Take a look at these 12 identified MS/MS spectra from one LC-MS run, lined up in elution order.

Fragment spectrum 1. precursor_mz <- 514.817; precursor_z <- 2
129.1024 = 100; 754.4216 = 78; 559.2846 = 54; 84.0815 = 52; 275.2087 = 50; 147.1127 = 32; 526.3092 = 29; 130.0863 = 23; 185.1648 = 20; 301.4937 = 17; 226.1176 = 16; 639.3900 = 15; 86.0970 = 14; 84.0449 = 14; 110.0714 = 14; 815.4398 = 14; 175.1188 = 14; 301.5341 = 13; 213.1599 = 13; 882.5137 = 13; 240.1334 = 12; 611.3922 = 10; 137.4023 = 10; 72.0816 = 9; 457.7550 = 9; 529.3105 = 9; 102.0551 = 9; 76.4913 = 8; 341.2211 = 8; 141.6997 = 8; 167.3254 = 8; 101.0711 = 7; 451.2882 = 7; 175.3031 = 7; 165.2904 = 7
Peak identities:
ion	m/z
y(1)-H2O	129.1024
b(7)	754.4216
imm(K-NH3)	84.0815
y(2)	275.2087
y(1)	147.1127
b(5)	526.3092
y(1)-NH3	130.0863
b(6)	639.3900
imm(L/I)	86.0970
b(8)	882.5137
imm(V)	72.0816
Leading candidate: GRNVVIDKK
Estimated probability: 95%
Other candidates: none close
Elemental formula: C44H81N15O13
Backbone bonds with an ion: 4 of 8
Order not shown by the fragments: G1-V5

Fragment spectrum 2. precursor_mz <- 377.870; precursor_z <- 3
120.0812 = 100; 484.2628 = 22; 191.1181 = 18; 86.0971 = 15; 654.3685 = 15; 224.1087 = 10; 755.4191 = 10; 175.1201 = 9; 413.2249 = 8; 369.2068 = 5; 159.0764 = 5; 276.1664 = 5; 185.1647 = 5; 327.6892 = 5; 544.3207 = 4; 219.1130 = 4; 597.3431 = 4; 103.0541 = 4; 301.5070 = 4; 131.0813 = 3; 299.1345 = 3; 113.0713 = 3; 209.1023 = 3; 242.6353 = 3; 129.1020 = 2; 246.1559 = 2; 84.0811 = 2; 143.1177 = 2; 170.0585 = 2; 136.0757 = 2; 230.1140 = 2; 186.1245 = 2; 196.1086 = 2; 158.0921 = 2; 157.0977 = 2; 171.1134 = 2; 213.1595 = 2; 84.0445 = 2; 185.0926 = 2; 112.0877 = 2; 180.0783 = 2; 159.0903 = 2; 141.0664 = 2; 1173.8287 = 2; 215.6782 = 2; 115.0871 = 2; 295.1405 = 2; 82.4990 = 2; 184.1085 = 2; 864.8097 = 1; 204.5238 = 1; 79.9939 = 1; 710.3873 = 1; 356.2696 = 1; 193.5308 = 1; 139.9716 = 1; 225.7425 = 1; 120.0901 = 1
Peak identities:
ion	m/z
imm(F)	120.0812
y(4)	484.2628
a(2)	191.1181
imm(L/I)	86.0971
y(6)	654.3685
y(7)	755.4191
y(1)	175.1201
y(3)	413.2249
y(7)-H2O++	369.2068
int. GT	159.0764
y(2)	276.1664
y(6)++	327.6892
b(2)	219.1130
y(5)	597.3431
int. GT-CO	131.0813
int. AH	209.1023
y(4)++	242.6353
int. GI-CO	143.1177
int. AGT	230.1140
y(1)-NH3	158.0921
int. GI	171.1134
imm(R-NH3)	112.0877
int. GT-H2O	141.0664
Leading candidate: FAGTTGIAHTR
Estimated probability: 99%
Other candidates: none close
Elemental formula: C49H78N16O15
Backbone bonds with an ion: 8 of 10
Order not shown by the fragments: F1-A2, G3-T4

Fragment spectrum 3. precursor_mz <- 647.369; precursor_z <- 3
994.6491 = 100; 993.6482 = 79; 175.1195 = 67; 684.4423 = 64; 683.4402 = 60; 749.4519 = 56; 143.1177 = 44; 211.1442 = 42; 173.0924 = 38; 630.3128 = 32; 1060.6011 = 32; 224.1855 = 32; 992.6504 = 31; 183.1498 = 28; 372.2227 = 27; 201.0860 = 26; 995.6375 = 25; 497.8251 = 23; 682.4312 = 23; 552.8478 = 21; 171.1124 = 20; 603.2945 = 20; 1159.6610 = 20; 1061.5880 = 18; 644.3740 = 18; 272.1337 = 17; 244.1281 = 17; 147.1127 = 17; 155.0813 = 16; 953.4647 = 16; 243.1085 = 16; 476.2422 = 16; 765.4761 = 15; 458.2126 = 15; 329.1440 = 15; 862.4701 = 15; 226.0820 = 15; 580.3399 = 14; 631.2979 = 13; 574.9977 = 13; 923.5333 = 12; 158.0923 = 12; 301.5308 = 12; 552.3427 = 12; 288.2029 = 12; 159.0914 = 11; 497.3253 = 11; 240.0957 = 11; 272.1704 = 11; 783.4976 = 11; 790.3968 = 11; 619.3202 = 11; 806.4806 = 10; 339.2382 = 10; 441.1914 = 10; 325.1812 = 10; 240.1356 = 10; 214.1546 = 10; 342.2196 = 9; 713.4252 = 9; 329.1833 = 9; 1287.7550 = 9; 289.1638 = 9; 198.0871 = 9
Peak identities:
ion	m/z
y(14)++	749.4519
a(2)	173.0924
y(10)	1060.6011
y(4)	372.2227
b(2)	201.0860
y(11)	1159.6610
y(12)++	644.3740
y(1)	147.1127
b(3)	329.1440
b(8)-H2O	862.4701
y(11)++	580.3399
y(9)	923.5333
y(15)++	806.4806
int. PLK	339.2382
y(12)	1287.7550
Leading candidate: AEQNPLKVHNLRPAPGAK
Estimated probability: 99%
Other candidates: none close
Elemental formula: C85H142N28O24
Backbone bonds with an ion: 9 of 17
Order not shown by the fragments: A1-E2, P5-L6, N10-A14, P15-A17

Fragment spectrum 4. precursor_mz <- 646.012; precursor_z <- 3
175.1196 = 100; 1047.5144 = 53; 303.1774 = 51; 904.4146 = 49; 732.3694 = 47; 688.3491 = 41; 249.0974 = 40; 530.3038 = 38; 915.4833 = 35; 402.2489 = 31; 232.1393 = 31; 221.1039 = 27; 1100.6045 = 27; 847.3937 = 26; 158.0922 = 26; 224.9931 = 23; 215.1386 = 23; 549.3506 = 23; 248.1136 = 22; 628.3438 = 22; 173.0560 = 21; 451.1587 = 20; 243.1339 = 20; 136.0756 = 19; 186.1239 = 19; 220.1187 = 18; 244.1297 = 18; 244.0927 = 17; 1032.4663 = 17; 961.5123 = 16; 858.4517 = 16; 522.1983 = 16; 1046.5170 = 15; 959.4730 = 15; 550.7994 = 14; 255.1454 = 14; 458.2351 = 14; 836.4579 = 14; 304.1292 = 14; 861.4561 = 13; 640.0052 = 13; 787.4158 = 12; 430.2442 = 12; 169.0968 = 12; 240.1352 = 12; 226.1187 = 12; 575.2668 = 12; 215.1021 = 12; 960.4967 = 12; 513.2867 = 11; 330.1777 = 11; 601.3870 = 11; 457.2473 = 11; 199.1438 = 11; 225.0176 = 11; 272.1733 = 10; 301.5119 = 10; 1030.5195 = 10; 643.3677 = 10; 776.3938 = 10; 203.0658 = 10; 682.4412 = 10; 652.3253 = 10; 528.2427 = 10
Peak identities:
ion	m/z
y(1)	175.1196
b(2)-NH3	249.0974
y(8)	915.4833
y(10)	1100.6045
y(1)-NH3	158.0922
y(4)	549.3506
b(2)-H2O	248.1136
b(4)-NH3	451.1587
y(7)	858.4517
b(5)-NH3	522.1983
y(10)++	550.7994
y(8)++	458.2351
prec-H2O+++	640.0052
y(9)-H2O++	513.2867
Leading candidate: QHSDALAIGKGGHDVFKR
Estimated probability: 90%
Other candidates: none close
Elemental formula: C84H134N28O25
Backbone bonds with an ion: 5 of 17
Order not shown by the fragments: Q1-I8, G9-K10, G12-D14, V15-K17

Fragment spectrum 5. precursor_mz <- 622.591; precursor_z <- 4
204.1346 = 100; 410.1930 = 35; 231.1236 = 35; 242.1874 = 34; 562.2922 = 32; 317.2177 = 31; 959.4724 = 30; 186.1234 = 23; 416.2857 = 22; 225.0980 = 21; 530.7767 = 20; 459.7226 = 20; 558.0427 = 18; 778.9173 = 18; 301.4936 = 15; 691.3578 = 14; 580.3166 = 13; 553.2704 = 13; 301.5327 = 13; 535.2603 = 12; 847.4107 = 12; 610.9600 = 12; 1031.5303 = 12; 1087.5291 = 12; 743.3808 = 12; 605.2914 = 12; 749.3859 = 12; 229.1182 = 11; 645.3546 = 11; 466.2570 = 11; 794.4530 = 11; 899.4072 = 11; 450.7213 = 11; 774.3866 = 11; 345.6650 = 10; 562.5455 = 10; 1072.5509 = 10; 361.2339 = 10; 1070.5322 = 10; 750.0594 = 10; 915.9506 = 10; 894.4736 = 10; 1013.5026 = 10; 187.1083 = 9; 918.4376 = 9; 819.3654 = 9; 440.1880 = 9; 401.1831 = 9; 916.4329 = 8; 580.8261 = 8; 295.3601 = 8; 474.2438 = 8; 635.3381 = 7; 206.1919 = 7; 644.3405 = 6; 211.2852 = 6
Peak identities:
ion	m/z
y(2)	204.1346
b(2)	242.1874
y(21)++++	562.2922
y(3)	317.2177
y(9)	959.4724
y(2)-H2O	186.1234
y(4)	416.2857
int. HS	225.0980
b(10)++	530.7767
y(14)++	778.9173
b(19)+++	691.3578
b(11)++	580.3166
y(10)-H2O++	535.2603
y(10)	1087.5291
y(21)+++	749.3859
int. EV	229.1182
y(6)	645.3546
b(9)++	466.2570
b(8)	794.4530
y(7)	774.3866
y(21)++++ isotope	562.5455
b(3)-H2O	361.2339
y(10)-NH3	1070.5322
y(2)-NH3	187.1083
Leading candidate: LKHSGASLHEVIKQGQENDVIGK
Estimated probability: 99%
Other candidates: none close
Elemental formula: C107H179N33O35
Backbone bonds with an ion: 12 of 22
Order not shown by the fragments: L1-K2, H3-L8, I12-K13, G15-Q16, N18-D19, G22-K23

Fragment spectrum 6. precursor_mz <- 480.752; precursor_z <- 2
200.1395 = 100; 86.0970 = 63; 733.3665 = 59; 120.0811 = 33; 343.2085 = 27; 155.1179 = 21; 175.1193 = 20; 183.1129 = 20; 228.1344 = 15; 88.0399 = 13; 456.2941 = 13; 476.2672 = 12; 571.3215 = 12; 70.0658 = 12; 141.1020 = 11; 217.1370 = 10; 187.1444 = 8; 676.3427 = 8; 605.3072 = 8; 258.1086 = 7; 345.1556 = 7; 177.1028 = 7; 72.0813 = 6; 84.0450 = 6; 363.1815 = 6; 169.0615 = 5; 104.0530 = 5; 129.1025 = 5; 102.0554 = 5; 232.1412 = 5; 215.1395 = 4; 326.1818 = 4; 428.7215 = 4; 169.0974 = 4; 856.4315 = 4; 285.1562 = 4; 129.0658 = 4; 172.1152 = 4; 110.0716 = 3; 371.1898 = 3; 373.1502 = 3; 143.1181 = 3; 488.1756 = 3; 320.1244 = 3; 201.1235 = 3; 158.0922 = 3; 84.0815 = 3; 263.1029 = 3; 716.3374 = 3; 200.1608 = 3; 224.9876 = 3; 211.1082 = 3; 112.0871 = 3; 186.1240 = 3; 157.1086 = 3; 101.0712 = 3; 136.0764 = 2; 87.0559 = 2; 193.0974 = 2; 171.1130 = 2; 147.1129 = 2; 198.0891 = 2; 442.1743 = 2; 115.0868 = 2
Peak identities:
ion	m/z
a(2)	200.1395
imm(L/I)	86.0970
y(7)	733.3665
y(1)	175.1193
b(2)	228.1344
y(4)	476.2672
y(6)	676.3427
y(5)	605.3072
int. GAE	258.1086
imm(E-H2O)	84.0450
y(3)	363.1815
imm(M)	104.0530
imm(E)	102.0554
y(2)	232.1412
b(3)	285.1562
int. GA	129.0658
int. IG-CO	143.1181
y(1)-NH3	158.0922
y(7)-NH3	716.3374
b(2)-NH3	211.1082
imm(R-NH3)	112.0871
y(1)-H2O	157.1086
int. GA-CO	101.0712
a(1)	87.0559
int. IG	171.1130
Leading candidate: NIGAEIMGR
Estimated probability: 99%
Other candidates: none close
Elemental formula: C39H69N13O13S
Backbone bonds with an ion: 7 of 8
Order not shown by the fragments: N1-I2

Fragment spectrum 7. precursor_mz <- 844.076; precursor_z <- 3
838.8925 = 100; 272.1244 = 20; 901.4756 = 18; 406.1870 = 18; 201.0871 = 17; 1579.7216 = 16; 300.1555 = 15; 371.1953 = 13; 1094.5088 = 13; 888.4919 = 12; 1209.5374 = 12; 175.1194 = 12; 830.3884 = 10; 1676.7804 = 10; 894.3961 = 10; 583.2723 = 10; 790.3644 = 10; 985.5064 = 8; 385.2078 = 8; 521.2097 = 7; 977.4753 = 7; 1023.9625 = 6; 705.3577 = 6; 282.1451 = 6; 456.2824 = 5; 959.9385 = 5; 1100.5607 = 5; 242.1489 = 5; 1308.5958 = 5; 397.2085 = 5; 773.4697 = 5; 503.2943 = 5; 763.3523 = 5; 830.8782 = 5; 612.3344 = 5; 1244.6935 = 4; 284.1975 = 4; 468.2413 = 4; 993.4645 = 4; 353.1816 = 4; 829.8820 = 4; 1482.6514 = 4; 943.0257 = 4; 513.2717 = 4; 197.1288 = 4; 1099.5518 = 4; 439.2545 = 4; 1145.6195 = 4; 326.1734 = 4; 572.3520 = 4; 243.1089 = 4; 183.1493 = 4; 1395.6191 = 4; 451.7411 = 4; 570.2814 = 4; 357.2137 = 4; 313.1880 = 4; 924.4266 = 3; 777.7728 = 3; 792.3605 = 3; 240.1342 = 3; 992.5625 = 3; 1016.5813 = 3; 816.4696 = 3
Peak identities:
ion	m/z
y(15)++	838.8925
int. AEA	272.1244
y(3)	406.1870
int. AE	201.0871
y(14)	1579.7216
b(3)	300.1555
b(4)	371.1953
y(9)	1094.5088
y(10)	1209.5374
y(1)	175.1194
y(15)-NH3++	830.3884
y(15)	1676.7804
y(7)	894.3961
int. PPSSVD	583.2723
y(14)++	790.3644
int. AEAL	385.2078
y(4)	521.2097
y(20)++	1023.9625
b(3)-H2O	282.1451
y(18)++	959.9385
int. ALG	242.1489
y(11)	1308.5958
y(6)	763.3523
b(7)	612.3344
y(8)	993.4645
b(4)-H2O	353.1816
y(15)-H2O++	829.8820
y(13)	1482.6514
int. AGN	243.1089
y(12)	1395.6191
int. ALGA	313.1880
y(17)++	924.4266
Leading candidate: VAEALGAAGNPPSSVDTVMNKDAC[Carbamidomethyl]R
Estimated probability: 99%
Other candidates: none close
Elemental formula: C103H172N32O38S2
Backbone bonds with an ion: 18 of 24
Order not shown by the fragments: V1-E3, G6-A7, G9-N10, N20-K21, A23-C24

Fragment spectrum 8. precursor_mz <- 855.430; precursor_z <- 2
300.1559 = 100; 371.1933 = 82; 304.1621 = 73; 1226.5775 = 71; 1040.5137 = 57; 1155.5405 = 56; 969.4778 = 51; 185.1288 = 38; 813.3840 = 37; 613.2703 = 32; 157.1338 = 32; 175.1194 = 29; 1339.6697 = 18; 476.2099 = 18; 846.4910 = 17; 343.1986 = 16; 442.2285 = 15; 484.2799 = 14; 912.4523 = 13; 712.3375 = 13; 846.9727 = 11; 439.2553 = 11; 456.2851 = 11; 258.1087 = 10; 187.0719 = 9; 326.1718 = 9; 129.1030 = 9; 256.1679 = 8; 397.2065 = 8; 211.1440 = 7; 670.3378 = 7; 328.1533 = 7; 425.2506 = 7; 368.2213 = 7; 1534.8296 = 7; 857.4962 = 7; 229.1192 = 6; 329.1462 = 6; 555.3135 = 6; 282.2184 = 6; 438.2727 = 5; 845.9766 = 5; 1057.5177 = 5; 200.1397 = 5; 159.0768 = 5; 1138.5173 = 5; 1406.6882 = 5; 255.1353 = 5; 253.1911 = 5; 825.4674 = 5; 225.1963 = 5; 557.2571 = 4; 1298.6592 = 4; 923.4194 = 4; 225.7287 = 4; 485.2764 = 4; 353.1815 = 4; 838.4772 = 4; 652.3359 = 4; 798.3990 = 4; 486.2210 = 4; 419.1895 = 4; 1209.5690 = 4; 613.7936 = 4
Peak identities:
ion	m/z
b(3)	300.1559
b(4)	371.1933
y(2)	304.1621
y(12)	1226.5775
y(10)	1040.5137
y(11)	1155.5405
y(9)	969.4778
b(2)	185.1288
y(7)	813.3840
y(5)	613.2703
a(2)	157.1338
y(1)	175.1194
y(13)	1339.6697
y(4)	476.2099
a(4)	343.1986
b(5)	484.2799
y(8)	912.4523
y(6)	712.3375
a(5)	456.2851
int. ADA	258.1087
int. DA	187.0719
int. ALA	256.1679
b(7)	670.3378
int. LD	229.1192
b(6)	555.3135
int. DA-CO	159.0768
y(11)-NH3	1138.5173
b(15)	1406.6882
b(4)-H2O	353.1815
b(7)-H2O	652.3359
b(9)	798.3990
y(3)	419.1895
y(12)++	613.7936
Leading candidate: ALDALADAGVTVHGDER
Estimated probability: 99%
Other candidates: none close
Elemental formula: C71H116N22O27
Backbone bonds with an ion: 15 of 16
Order not shown by the fragments: A1-L2

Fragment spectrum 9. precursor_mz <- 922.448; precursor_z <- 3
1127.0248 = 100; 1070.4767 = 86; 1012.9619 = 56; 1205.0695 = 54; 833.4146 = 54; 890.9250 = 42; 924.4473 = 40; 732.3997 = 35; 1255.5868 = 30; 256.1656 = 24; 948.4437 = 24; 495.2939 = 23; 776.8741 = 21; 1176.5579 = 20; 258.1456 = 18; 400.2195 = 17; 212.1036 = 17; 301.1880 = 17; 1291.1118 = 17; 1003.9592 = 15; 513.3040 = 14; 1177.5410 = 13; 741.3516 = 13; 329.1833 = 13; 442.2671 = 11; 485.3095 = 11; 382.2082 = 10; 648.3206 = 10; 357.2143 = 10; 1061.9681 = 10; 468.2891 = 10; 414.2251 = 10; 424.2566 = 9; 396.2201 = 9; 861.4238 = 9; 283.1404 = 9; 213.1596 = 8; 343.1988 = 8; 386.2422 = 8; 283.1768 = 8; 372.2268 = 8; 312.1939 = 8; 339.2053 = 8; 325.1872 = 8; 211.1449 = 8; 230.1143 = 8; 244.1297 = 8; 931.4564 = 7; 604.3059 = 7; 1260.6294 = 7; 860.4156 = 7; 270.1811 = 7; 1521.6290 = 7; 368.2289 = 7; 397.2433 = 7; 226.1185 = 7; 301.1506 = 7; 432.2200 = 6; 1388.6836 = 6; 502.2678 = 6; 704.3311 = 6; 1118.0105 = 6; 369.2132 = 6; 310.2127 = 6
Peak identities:
ion	m/z
y(20)++	1127.0248
y(19)++	1070.4767
y(18)++	1012.9619
y(22)++	1205.0695
y(15)++	833.4146
y(16)++	890.9250
y(7)	732.3997
y(23)++	1255.5868
b(3)	256.1656
y(17)++	948.4437
b(6)-H2O	495.2939
y(14)++	776.8741
y(21)++	1176.5579
int. TGV	258.1456
int. ATG-H2O	212.1036
int. KTA	301.1880
y(24)++	1291.1118
y(18)-H2O++	1003.9592
b(6)	513.3040
y(13)++	741.3516
int. ATGV	329.1833
a(6)	485.3095
y(11)++	648.3206
b(4)	357.2143
y(19)-NH3++	1061.9681
b(5)-H2O	396.2201
int. VL	213.1596
int. KTA-H2O	283.1768
int. KTAA	372.2268
b(4)-H2O	339.2053
int. ATG	230.1143
int. DK	244.1297
y(6)	604.3059
int. GVL	270.1811
int. AATG	301.1506
y(4)	432.2200
y(9)++	502.2678
y(12)-NH3++	704.3311
y(20)-H2O++	1118.0105
Leading candidate: LAATGVLDEDDIAGEYERDKTAAGER
Estimated probability: 99%
Other candidates: none close
Elemental formula: C115H185N33O46
Backbone bonds with an ion: 17 of 25
Order not shown by the fragments: L1-A2, G14-E15, Y16-E17, R18-D19, T21-A22, A23-R26

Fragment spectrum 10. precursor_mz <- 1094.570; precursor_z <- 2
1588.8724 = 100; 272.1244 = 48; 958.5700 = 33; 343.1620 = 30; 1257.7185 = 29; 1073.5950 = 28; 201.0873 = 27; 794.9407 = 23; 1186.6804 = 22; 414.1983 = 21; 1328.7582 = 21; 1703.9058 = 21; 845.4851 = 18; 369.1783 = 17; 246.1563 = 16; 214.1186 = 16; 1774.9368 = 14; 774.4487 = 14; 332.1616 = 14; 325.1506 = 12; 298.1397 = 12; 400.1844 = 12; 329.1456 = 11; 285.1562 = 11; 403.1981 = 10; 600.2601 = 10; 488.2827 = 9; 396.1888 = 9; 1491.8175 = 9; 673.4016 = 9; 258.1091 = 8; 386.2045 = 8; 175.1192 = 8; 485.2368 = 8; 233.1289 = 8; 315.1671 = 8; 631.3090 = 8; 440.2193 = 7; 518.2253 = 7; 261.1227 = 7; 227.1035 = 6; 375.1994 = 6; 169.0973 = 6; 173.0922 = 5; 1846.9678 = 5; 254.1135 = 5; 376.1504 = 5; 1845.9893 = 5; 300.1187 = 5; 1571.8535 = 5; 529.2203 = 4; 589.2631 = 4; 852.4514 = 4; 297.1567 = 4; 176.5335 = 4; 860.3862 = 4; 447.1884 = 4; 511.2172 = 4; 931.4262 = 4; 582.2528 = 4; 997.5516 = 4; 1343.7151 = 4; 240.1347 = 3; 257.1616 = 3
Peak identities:
ion	m/z
y(15)	1588.8724
b(3)	272.1244
y(9)	958.5700
b(4)	343.1620
y(12)	1257.7185
y(10)	1073.5950
b(2)	201.0873
y(15)++	794.9407
y(11)	1186.6804
b(5)	414.1983
y(13)	1328.7582
y(16)	1703.9058
y(8)	845.4851
y(2)	246.1563
int. AAA	214.1186
y(17)	1774.9368
y(7)	774.4487
int. PYA	332.1616
b(4)-H2O	325.1506
int. AAAD	329.1456
int. AAAA	285.1562
int. PYAA	403.1981
b(7)	600.2601
y(4)	488.2827
b(5)-H2O	396.1888
y(14)	1491.8175
y(6)	673.4016
int. AAD	258.1091
a(5)	386.2045
y(1)	175.1192
b(6)	485.2368
int. PY-CO	233.1289
a(4)	315.1671
int. PYAALD	631.3090
int. PY	261.1227
y(3)	375.1994
a(2)	173.0922
b(3)-H2O	254.1135
int. DPY	376.1504
y(18)	1845.9893
y(15)-NH3	1571.8535
y(16)++	852.4514
b(9)	860.3862
int. ADPY	447.1884
b(10)	931.4262
b(7)-H2O	582.2528
Leading candidate: AEAAAADPYAALDLATGKLEAR
Estimated probability: 99%
Other candidates: none close
Elemental formula: C95H154N26O33
Backbone bonds with an ion: 19 of 21
Order not shown by the fragments: A1-E2, G17-K18

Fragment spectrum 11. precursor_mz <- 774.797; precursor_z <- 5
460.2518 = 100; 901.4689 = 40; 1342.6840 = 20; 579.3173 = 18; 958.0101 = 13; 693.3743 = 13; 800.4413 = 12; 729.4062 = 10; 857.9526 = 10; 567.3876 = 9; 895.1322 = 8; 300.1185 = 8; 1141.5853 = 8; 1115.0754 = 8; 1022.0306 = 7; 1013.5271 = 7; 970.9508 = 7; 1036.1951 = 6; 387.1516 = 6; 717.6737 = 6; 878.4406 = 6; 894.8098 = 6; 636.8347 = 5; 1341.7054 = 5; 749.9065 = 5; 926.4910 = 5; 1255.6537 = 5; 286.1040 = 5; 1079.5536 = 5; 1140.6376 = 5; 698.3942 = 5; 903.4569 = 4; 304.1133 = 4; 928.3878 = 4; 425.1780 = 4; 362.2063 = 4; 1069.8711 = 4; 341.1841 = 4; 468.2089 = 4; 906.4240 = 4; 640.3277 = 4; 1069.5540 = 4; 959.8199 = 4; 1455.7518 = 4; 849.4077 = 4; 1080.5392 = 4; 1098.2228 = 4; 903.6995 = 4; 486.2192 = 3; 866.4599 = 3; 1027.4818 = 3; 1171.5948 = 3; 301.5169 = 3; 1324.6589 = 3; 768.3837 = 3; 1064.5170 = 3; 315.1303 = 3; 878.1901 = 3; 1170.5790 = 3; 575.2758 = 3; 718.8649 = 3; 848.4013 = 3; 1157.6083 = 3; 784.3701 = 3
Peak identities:
ion	m/z
y(4)	460.2518
y(16)++	901.4689
y(10)++	579.3173
y(17)++	958.0101
y(12)++	693.3743
y(14)++	800.4413
y(15)++	857.9526
y(20)++	1115.0754
y(18)++	1022.0306
y(18)-NH3++	1013.5271
y(28)+++	1036.1951
y(24)+++	894.8098
y(11)++	636.8347
y(24)++	1341.7054
y(13)++	749.9065
int. SES-H2O	286.1040
y(19)++	1079.5536
int. SES	304.1133
int. TEGH	425.1780
b(3)	362.2063
int. PDK	341.1841
int. PDKIAD	640.3277
y(9)-NH3	1069.5540
y(30)+++	1098.2228
y(21)++	1171.5948
int. ADQ	315.1303
y(5)	575.2758
b(16)-NH3++	848.4013
y(10)	1157.6083
Leading candidate: LFTSESVTEGHPDKIADQISDTILDALLREDPTSR
Estimated probability: 99%
Other candidates: none close
Elemental formula: C166H269N45O61
Backbone bonds with an ion: 18 of 34
Order not shown by the fragments: L1-T3, S4-E5, S6-V7, T8-H11, P12-K14, A26-E30, P32-R35

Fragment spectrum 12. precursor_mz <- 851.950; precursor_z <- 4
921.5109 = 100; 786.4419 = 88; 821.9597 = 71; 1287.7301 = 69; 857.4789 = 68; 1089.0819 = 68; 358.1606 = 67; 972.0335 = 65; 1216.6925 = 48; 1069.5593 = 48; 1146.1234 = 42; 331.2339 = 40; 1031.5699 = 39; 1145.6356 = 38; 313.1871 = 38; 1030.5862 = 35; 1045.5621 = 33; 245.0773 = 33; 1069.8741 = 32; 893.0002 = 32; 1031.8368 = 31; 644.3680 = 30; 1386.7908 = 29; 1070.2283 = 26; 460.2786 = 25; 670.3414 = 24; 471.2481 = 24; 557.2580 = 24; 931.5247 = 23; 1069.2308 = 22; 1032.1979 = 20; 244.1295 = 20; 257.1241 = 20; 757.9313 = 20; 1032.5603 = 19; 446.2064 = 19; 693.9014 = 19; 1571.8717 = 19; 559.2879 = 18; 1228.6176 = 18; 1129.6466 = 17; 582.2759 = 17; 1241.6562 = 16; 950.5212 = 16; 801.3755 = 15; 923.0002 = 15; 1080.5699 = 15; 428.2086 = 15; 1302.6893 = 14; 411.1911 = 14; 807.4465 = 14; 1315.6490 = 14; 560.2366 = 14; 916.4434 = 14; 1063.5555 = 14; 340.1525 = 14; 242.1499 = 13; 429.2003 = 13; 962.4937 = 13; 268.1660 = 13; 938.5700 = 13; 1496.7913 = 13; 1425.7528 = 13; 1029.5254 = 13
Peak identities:
ion	m/z
y(19)++	921.5109
y(15)++	786.4419
y(16)++	821.9597
y(12)	1287.7301
y(17)++	857.4789
y(22)++	1089.0819
int. LDE	358.1606
y(20)++	972.0335
y(11)	1216.6925
y(31)+++ isotope	1069.5593
y(3)	331.2339
y(23)++	1145.6356
b(3)	313.1871
y(9)	1030.5862
y(21)++	1045.5621
int. DE	245.0773
y(18)++	893.0002
y(12)++	644.3680
y(13)	1386.7908
y(4)	460.2786
b(6)	670.3414
int. LDEL	471.2481
b(5)	557.2580
y(8)	931.5247
y(31)+++	1069.2308
int. DK	244.1295
int. AGQ	257.1241
y(14)++	757.9313
int. MADK	446.2064
y(13)++	693.9014
y(15)	1571.8717
b(11)	1228.6176
y(10)	1129.6466
b(7)	801.3755
y(22)-NH3++	1080.5699
b(4)	428.2086
y(26)++	1302.6893
b(4)-NH3	411.1911
b(12)	1315.6490
int. LDE-H2O	340.1525
int. QL	242.1499
Leading candidate: AQLDELMADKLSFTGAAAGQVASVVSRVEEIAK
Estimated probability: 99%
Other candidates: none close
Elemental formula: C147H246N40O50S
Backbone bonds with an ion: 24 of 32
Order not shown by the fragments: A1-Q2, A8-K10, S26-E29, I31-K33

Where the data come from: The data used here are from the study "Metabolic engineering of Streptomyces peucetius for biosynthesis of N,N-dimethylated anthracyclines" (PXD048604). The sample material stems from Streptomyces peucetius subsp. caesius. Biomass lysed in SDS buffer, chloroform-methanol precipitation, RapiGest, DTT/iodoacetamide, trypsin digestion, StageTip C18 desalting; nanoLC (HSS T3 C18) on Q Exactive HF, positive DDA, MaxQuant LFQ. The peptides result from digestion with trypsin. The instrument was Q Exactive HF, and the fragmentation method was HCD.